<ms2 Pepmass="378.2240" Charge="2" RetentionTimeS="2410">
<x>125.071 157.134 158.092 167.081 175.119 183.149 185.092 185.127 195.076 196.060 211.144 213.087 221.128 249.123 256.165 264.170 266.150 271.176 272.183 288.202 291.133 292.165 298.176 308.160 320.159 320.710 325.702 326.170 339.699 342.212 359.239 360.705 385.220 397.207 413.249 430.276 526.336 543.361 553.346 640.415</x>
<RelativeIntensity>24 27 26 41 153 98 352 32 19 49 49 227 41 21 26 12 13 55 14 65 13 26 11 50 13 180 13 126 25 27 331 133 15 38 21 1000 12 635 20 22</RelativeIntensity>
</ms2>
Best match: DPLAALR (99%)
Monoisotopic mass: 754.4337 Da | Mass error: -0.4 ppm | Share of listed intensity explained: 89% | Protein's organism: Homo sapiens | Observed mass: 754.433 Da
What each peak is:
- 175.119: y_1
- 288.202: y_2
- 359.239: y_3
- 430.276: y_4
- 543.361: y_5
- 272.183: y_5(2+)
- 640.415: y_6
- 320.710: y_6(2+)
- 213.087: b_2
- 326.170: b_3
- 397.207: b_4
- 158.092: y_1-17
- 271.176: y_2-17
- 342.212: y_3-17
- 413.249: y_4-17
- 526.336: y_5-17
- 195.076: b_2-18
- 308.160: b_3-18
- 185.092: a_2
- 298.176: a_3
- 157.134: int LA-28
- 183.149: int PL-28
- 185.127: int LA
- 211.144: int PL
- 256.165: int LAA

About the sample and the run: Species of origin: Homo sapiens. The proteins had been digested by trypsin. Precursors were fragmented using HCD.